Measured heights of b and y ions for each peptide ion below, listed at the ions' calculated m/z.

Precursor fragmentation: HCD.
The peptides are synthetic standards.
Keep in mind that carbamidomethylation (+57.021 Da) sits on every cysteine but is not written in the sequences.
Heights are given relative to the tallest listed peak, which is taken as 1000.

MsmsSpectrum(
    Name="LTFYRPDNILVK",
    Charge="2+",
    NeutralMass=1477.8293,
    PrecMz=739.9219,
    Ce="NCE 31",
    ions=[(147.113, 781, "y1"), (215.139, 179, "b2"), (246.181, 705, "y2"), (359.265, 254, "y3"), (362.207, 25, "b3"), (472.349, 23, "y4"), (504.251, 324, "b8²⁺"), (559.322, 23, "y9²⁺"), (560.793, 492, "b9²⁺"), (586.392, 140, "y5"), (617.335, 137, "b10²⁺"), (632.856, 79, "y10²⁺"), (666.869, 35, "b11²⁺"), (681.372, 141, "b5"), (683.380, 108, "y11²⁺"), (798.472, 122, "y7"), (893.452, 414, "b7"), (954.573, 28, "y8"), (1007.495, 765, "b8"), (1117.636, 52, "y9"), (1120.579, 970, "b9"), (1233.663, 1000, "b10"), (1264.705, 101, "y10"), (1332.731, 451, "b11"), (1365.753, 28, "y11")]
)

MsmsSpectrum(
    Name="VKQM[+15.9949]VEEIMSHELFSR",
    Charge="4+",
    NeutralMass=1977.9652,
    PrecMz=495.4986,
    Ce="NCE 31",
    ions=[(175.119, 233, "y1"), (228.171, 76, "b2"), (252.136, 146, "b4²⁺"), (262.151, 189, "y2"), (356.229, 74, "b3"), (394.706, 613, "y6²⁺"), (409.219, 361, "y3"), (438.222, 666, "y7²⁺"), (503.265, 402, "b4"), (503.742, 1000, "y8²⁺"), (522.303, 535, "y4"), (560.284, 641, "y9²⁺"), (602.333, 199, "b5"), (624.806, 590, "y10²⁺"), (627.306, 591, "y15³⁺"), (651.346, 860, "y5"), (689.327, 358, "y11²⁺"), (731.376, 143, "b6"), (738.861, 201, "y12²⁺"), (788.405, 403, "y6"), (860.418, 73, "b7"), (875.437, 777, "y7"), (1006.477, 444, "y8")]
)

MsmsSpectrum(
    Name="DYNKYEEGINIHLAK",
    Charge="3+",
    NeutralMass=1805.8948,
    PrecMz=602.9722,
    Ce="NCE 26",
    ions=[(147.113, 294, "y1"), (218.150, 191, "y2"), (279.098, 226, "b2"), (331.234, 222, "y3"), (348.214, 166, "y6²⁺"), (404.756, 67, "y7²⁺"), (433.266, 207, "y8²⁺"), (468.293, 366, "y4"), (497.788, 75, "y9²⁺"), (500.206, 148, "b8²⁺"), (521.235, 53, "b4"), (581.377, 59, "y5"), (643.841, 160, "y11²⁺"), (684.299, 68, "b5"), (695.420, 1000, "y6"), (707.888, 259, "y12²⁺"), (738.841, 175, "b12²⁺"), (764.910, 634, "y13²⁺"), (808.504, 84, "y7"), (813.341, 235, "b6"), (830.902, 62, "b14²⁺"), (865.525, 294, "y8"), (942.384, 68, "b7"), (994.568, 72, "y9"), (999.405, 558, "b8"), (1226.532, 53, "b10")]
)

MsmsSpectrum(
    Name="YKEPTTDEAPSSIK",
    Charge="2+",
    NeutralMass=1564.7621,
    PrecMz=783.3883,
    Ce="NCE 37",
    ions=[(147.113, 105, "y1"), (260.197, 59, "y2"), (292.166, 524, "b2"), (347.229, 85, "y3"), (421.208, 836, "b3"), (434.261, 42, "y4"), (531.314, 1000, "y5"), (573.288, 112, "y11²⁺"), (602.351, 316, "y6"), (701.857, 41, "y13²⁺"), (720.356, 4, "b6"), (731.393, 195, "y7"), (835.383, 12, "b7"), (846.420, 177, "y8"), (947.468, 203, "y9"), (964.426, 15, "b8"), (1035.463, 33, "b9"), (1048.516, 149, "y10"), (1145.568, 857, "y11"), (1219.548, 5, "b11"), (1274.611, 170, "y12"), (1306.580, 6, "b12")]
)